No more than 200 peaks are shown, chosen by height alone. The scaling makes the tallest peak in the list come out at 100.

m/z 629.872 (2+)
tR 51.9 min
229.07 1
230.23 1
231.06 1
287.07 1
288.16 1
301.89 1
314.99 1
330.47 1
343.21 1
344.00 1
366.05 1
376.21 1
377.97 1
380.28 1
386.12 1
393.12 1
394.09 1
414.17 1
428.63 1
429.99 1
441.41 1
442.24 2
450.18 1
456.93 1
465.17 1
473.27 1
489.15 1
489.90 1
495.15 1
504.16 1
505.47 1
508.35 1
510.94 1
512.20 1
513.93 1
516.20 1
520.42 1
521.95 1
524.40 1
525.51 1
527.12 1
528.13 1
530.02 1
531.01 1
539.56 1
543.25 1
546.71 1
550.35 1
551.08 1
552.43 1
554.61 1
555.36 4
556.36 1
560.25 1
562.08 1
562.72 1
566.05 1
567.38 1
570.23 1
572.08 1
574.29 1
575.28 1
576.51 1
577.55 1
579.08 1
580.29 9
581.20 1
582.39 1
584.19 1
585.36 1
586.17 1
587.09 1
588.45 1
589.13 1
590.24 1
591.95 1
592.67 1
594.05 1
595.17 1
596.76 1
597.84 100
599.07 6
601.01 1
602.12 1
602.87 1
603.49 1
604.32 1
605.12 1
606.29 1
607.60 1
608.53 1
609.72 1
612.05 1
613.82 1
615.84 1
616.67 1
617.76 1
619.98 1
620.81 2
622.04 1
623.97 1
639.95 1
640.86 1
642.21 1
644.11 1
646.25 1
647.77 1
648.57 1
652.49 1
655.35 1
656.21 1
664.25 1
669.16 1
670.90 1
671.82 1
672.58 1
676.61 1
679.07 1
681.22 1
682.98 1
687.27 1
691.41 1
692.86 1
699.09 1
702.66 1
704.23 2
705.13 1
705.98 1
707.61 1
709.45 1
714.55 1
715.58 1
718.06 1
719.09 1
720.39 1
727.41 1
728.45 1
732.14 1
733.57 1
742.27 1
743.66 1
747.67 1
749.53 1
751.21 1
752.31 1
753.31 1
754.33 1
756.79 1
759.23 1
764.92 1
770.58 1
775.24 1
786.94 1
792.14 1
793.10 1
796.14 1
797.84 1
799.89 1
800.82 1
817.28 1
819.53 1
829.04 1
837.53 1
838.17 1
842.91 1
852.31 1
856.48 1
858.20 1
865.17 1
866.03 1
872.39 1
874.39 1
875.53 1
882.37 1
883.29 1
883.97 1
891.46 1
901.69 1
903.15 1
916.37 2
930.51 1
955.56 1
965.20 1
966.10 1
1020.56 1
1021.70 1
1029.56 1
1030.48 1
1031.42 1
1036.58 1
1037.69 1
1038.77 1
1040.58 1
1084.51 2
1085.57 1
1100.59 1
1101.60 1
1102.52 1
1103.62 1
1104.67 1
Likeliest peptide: [TMT6plex]-LVLPGM[Oxidation]VER
Confidence: fair, 75%
Could also be: [TMT6plex]-IVLPGM[Oxidation]VER - speculative, 15%
Leucine and isoleucine cannot be told apart here.
Matched peaks, taking the likeliest candidate: 555.36 -> b3; 556.36 -> b3 isotope; 620.81 -> p-H2O^2; 916.37 -> y8

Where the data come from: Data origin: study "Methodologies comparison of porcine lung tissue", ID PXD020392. The sample material stems from Sus scrofa domesticus. For digestion, trypsin was used. Mass spectrometer Orbitrap Fusion Lumos, fragmentation CID. Fragment m/z values are accurate only to about 0.5.